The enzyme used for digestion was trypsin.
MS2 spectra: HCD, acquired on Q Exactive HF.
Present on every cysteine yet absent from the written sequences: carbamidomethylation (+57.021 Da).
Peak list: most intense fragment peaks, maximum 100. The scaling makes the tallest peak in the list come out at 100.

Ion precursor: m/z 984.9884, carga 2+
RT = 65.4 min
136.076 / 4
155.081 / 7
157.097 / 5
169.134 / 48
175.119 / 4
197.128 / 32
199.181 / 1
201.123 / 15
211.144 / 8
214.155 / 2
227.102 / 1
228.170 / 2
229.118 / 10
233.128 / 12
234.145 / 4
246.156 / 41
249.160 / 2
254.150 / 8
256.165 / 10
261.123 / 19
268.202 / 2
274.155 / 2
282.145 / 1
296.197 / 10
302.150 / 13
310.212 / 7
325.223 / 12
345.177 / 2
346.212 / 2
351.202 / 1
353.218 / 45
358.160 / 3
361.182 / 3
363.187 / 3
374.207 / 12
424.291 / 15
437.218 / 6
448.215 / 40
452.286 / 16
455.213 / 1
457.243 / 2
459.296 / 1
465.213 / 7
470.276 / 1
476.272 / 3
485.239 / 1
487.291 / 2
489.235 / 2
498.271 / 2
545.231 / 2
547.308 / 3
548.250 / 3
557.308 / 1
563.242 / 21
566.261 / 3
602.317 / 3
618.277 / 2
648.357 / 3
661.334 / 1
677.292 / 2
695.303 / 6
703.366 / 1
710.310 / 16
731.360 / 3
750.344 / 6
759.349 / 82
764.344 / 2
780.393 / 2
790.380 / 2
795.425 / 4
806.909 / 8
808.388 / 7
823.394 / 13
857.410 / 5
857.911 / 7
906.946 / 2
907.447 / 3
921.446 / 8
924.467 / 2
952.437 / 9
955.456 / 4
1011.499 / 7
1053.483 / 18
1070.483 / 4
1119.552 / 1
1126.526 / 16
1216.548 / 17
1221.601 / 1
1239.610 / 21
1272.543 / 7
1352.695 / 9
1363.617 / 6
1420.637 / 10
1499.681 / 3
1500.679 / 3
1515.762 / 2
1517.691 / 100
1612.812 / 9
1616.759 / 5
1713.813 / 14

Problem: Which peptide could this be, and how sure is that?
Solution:
1. VGVPVPGFYTELFN[+0.9840]SDAR, 99%

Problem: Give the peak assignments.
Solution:
1517.69,y13
759.35,y13^2
169.13,internal VP-28
353.22,b4
246.16,y2
448.22,y4
197.13,internal VP
563.24,y5
1053.48,y9
1216.55,y10
710.31,y6
452.29,b5
424.29,a5
1713.81,y15
823.39,y7
302.15,internal PGF
325.22,a4
256.17,b3
1420.64,y12
296.20,internal VPV
952.44,y8
254.15,internal GVP
155.08,internal PG
857.91,y15^2 13C
465.21,internal PGFY
695.30,internal PGFYTE
750.34,y13-18^2
1363.62,y11
857.41,y15^2
157.10,b2
1616.76,y14
136.08,imm(Y)
175.12,y1
1500.68,y13-18 13C
566.26,internal PGFYT
1499.68,y13-18
361.18,y3
907.45,y16^2 13C
498.27,internal PVPGF
545.23,y5-18
228.17,a3
906.95,y16^2
351.20,internal PVPG
661.33,internal PVPGFY

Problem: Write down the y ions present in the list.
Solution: y1, y2, y3, y4, y5, y6, y7, y8, y9, y10, y11, y12, y13, y14, y15 and y16.

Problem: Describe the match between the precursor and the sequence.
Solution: -0.3 ppm, based on a calculated m/z of 984.9887.